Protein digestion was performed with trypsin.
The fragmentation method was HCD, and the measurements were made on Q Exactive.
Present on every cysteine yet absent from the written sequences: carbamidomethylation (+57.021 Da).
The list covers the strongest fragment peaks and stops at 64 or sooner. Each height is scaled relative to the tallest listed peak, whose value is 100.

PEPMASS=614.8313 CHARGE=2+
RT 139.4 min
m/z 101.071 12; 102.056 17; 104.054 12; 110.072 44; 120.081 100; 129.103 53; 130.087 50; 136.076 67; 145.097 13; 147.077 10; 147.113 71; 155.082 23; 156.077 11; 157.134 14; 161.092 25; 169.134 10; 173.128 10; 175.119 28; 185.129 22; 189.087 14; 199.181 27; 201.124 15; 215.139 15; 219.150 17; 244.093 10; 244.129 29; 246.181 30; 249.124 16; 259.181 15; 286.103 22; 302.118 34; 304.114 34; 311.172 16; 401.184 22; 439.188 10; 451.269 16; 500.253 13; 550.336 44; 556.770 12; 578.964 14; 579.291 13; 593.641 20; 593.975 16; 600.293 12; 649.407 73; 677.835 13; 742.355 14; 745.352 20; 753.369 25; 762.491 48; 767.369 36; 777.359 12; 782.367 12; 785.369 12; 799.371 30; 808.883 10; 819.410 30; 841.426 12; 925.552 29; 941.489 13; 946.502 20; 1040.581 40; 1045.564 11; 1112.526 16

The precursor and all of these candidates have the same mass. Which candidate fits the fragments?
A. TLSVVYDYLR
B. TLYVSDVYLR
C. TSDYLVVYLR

Answer C: TSDYLVVYLR.

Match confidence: confident
Labelled peaks:
immonium Y: 136.076
a2: 161.092
y1: 175.119
b2: 189.087
b3-18: 286.103
b3: 304.114
y3: 451.269
y4: 550.336
y5: 649.407
y6: 762.491
y7: 925.552
y8: 1040.581